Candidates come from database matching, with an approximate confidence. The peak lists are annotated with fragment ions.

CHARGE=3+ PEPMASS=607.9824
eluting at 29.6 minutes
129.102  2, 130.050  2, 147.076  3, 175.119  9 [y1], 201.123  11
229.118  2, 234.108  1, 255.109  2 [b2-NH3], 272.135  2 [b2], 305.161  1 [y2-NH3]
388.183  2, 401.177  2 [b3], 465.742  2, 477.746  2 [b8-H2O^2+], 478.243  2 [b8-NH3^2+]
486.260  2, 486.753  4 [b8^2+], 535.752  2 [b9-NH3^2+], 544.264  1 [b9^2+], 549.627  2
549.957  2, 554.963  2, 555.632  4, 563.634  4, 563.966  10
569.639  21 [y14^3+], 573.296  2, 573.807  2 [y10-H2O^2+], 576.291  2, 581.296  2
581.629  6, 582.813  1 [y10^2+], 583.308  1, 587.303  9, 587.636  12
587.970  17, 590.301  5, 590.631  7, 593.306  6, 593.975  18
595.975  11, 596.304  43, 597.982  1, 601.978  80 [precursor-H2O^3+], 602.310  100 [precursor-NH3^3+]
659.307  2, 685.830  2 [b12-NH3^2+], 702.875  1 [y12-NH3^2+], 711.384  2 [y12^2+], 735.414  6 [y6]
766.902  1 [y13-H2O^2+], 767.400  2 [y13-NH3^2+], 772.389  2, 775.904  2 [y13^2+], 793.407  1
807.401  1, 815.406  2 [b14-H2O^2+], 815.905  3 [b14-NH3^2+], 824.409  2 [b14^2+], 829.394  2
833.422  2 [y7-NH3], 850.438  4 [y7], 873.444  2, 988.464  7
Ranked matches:
#1 DRETRSARDTAQIFR 90%
Modifications: none; Molecular formula: C74H124N28O26; Precursor error: +0.7 ppm; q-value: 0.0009; Protein: HLA class I histocompatibility antigen, alpha chain E (HLA-E, P13747); Residues: 82-96; Organism: Homo sapiens; Order not shown by the fragments: T4-R5, S6-R8, T10-F14

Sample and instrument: The sample derives from Homo sapiens. Sample details: material: EBV-transformed B cell line, HLA-DQ peptidome. Digestion enzyme: none used. Fragment spectra were generated by HCD and measured on Q Exactive.